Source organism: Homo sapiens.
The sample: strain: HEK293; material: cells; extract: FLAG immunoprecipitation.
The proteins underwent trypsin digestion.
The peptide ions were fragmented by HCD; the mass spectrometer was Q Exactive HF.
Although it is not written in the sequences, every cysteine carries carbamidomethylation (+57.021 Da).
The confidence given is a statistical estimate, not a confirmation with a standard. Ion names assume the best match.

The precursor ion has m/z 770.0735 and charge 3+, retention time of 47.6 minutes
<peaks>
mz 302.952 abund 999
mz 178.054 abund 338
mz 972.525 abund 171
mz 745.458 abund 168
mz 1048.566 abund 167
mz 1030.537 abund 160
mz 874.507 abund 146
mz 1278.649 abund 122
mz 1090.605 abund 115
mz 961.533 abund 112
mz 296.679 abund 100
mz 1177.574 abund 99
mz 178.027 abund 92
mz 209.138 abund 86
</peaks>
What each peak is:
y(7): 745.458
y(8): 874.507
y(9): 961.533
y(10): 1048.566
y(12): 1278.649
b(10): 1030.537
Peptide call: KSVSDKQSAVTESSEGTVSLLR, probability 0.60; or another sequence or form, probability 0.40